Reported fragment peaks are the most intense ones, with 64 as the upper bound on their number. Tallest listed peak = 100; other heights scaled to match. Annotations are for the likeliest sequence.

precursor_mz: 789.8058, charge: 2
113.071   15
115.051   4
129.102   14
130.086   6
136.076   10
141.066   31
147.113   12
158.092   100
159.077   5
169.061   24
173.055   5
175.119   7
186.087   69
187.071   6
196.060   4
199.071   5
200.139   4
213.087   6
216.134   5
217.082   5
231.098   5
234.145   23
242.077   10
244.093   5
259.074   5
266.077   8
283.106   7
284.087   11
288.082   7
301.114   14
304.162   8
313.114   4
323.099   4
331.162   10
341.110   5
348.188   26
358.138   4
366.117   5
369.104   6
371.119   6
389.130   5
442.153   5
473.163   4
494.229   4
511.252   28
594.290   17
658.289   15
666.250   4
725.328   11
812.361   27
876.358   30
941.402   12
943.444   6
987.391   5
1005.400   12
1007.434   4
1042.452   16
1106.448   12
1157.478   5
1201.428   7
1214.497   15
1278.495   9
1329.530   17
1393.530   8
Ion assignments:
147.113,y1
234.145,y2
348.188,y3
511.252,y4
658.289,y5
876.358,y7
1005.400,y8
1106.448,y9
1278.495,y11
1393.530,y12
186.087,b2
301.114,b3
358.138,b4
473.163,b5
129.102,y1-H2O
130.086,y1-NH3
216.134,y2-H2O
331.162,y3-NH3
494.229,y4-NH3
594.290,y5-CH4SO
725.328,y6-CH4SO
812.361,y7-CH4SO
941.402,y8-CH4SO
987.391,y8-H2O
1042.452,y9-CH4SO
1157.478,y10-CH4SO
1214.497,y11-CH4SO
1329.530,y12-CH4SO
169.061,b2-NH3
283.106,b3-H2O
284.087,b3-NH3
341.110,b4-NH3
158.092,a2
159.077,internal AD-CO
173.055,internal DG
187.071,internal AD
199.071,internal DT-H2O
213.087,internal TE-H2O
217.082,internal DT
231.098,internal TE
244.093,internal ADG
288.082,internal DGD
366.117,internal SMM[Oxidation]
389.130,internal DGDT
136.076,immonium Y
Best candidate: NADGDTESMM[Oxidation]YNSK, strong; NADGDTESM[Oxidation]MYNSK, very weak
Localization is not certain.
Error: -0.2 ppm; Share of listed intensity explained: 82%; Bonds covered: 11 of 13; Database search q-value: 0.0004; Order not fixed by the main ion series: N1-A2, S8-M9

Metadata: Species in the dataset: Spodoptera frugiperda and Trichoplusia ni. Sample details: strain: Sf21; material: cells; extract: tryptic peptides, high pH reversed-phase prefractionated; method: MaxQuant Andromeda peak list, HCD FTMS. Proteins were cut into peptides with trypsin. Multiply charged fragments may be listed at their singly charged m/z, since the data were charge-deconvoluted.